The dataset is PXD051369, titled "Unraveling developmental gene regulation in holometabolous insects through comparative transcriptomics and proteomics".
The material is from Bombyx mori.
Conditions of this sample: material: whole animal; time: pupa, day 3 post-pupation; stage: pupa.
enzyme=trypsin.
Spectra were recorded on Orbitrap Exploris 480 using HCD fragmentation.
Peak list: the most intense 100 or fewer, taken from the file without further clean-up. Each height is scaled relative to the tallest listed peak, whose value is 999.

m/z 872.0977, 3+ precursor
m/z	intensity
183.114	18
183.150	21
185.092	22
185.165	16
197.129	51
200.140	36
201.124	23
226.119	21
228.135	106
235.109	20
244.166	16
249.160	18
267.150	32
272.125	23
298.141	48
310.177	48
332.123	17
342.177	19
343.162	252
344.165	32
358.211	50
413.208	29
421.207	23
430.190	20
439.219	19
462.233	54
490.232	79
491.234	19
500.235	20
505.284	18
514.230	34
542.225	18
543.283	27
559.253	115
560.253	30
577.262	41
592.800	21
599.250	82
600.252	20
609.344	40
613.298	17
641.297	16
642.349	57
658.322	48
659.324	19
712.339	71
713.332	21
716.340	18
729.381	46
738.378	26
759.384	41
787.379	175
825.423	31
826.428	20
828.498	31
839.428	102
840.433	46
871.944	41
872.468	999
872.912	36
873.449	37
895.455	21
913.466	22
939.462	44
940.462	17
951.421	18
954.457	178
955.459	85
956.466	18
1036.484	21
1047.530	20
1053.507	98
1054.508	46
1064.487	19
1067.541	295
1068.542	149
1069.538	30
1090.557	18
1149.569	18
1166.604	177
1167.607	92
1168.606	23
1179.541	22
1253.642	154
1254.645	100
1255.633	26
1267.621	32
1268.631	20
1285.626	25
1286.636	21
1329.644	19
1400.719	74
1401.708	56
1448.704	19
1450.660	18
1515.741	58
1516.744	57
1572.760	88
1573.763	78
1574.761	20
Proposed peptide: DKGEIVSPSLDGSYLNNLLC[Carbamidomethyl]EYK 0.99
Mods: carbamidomethylation on C20; Chemical formula: C114H180N28O40S; Calculated monoisotopic mass: 2613.2632 Da; Matched intensity: 22%; Bond coverage: 14 of 22; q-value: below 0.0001; Neutral mass: 2613.271 Da
Fragment annotation: [(226.12, "b2-H2O"), (272.13, "int(SPS)"), (310.18, "y2"), (342.18, "int(LNN)"), (413.21, "y6^2+"), (421.21, "y3-H2O"), (430.19, "b4"), (439.22, "y3"), (543.28, "b5"), (599.25, "y4"), (600.25, "y4 isotope"), (642.35, "b6"), (712.34, "y5"), (716.34, "b14-NH3^2+"), (729.38, "b7"), (825.42, "y6"), (826.43, "y6 isotope"), (895.46, "b9-H2O"), (913.47, "b9"), (939.46, "y7"), (940.46, "y7 isotope"), (1036.48, "y18^2+"), (1053.51, "y8"), (1054.51, "y8 isotope"), (1149.57, "y9-NH3"), (1166.60, "y9"), (1167.61, "y9 isotope"), (1168.61, "y9 2nd isotope"), (1267.62, "b13-H2O"), (1268.63, "b13-H2O isotope"), (1285.63, "b13"), (1286.64, "b13 isotope"), (1329.64, "y10"), (1448.70, "b14")]